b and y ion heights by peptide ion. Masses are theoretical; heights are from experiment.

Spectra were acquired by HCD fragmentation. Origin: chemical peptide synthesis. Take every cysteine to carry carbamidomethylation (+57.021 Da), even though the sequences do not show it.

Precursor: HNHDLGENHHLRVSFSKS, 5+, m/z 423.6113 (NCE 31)
106.0499(45) y1
195.0876(53) b3^2+
234.1448(11) y2
252.1091(66) b2
252.6011(100) b4^2+
309.1432(13) b5^2+
321.1768(3) y3
337.6539(17) b6^2+
352.1532(2) b9^3+
354.2014(23) y9^3+
389.1680(17) b3
399.8878(5) y10^3+
402.1752(17) b7^2+
405.7271(4) y7^2+
437.9021(5) y11^3+
459.1967(14) b8^2+
462.2691(14) y8^2+
468.2453(3) y4
487.5679(6) b12^3+
499.9234(23) y13^3+
504.1950(55) b4
520.5906(3) b13^3+
527.7261(7) b9^2+
530.7985(26) y9^2+
537.6181(5) y14^3+
549.6013(14) b14^3+
555.2773(4) y5
575.9604(3) y15^3+
598.6241(5) b15^3+
599.3280(5) y10^2+
617.2791(7) b5
627.6348(3) b16^3+
656.3495(2) y11^2+
674.3005(5) b6
749.3815(8) y13^2+
803.3431(7) b7
810.4468(5) y7
823.8984(3) b14^2+
917.3860(11) b8
923.5309(2) y8

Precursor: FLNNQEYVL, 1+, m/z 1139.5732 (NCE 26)
261.1598(9) b2
375.2027(17) b3
489.2456(33) b4
617.3042(76) b5
651.3348(13) y5
746.3468(100) b6
765.3777(7) y6
879.4207(7) y7
909.4101(95) b7
1008.4785(97) b8

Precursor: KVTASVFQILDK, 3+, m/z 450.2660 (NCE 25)
147.1128(12) y1
244.6576(4) y4^2+
262.1397(28) y2
308.6869(4) y5^2+
329.2183(1) b3
367.2158(7) b7^2+
375.2238(39) y3
382.2211(27) y6^2+
400.2554(6) b4
431.2451(3) b8^2+
431.7553(2) y7^2+
487.2875(43) b5
488.3079(71) y4
586.3559(100) b6
616.3665(57) y5
733.4243(16) b7
763.4349(59) y6
861.4828(14) b8
974.5670(3) b9

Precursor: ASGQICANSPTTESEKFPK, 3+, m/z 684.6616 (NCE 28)
147.1128(4) y1
159.0764(13) b2
216.0979(3) b3
244.1656(14) y2
344.1565(23) b4
368.2054(3) y6^2+
391.2340(6) y3
457.2405(10) b5
483.2505(3) y8^2+
519.3289(5) y4
582.3008(18) y10^2+
617.2712(3) b6
625.8168(12) y11^2+
682.8383(19) y12^2+
718.3568(29) y13^2+
735.4036(6) y6
798.3721(100) y14^2+
854.9142(58) y15^2+
864.4462(5) y7
889.3832(1) b9
918.9435(4) y16^2+
947.4542(17) y17^2+
953.4360(3) b18^2+
965.4938(6) y8
990.9702(4) y18^2+
1066.5415(3) y9
1163.5942(18) y10
1250.6263(5) y11
1364.6692(4) y12
1435.7063(1) y13

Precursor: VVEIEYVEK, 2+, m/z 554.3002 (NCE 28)
147.1128(49) y1
199.1441(5) b2
276.1554(19) y2
328.1867(5) b3
375.2238(13) y3
538.2871(62) y4
667.3297(9) y5
733.3767(7) b6
780.4138(100) y6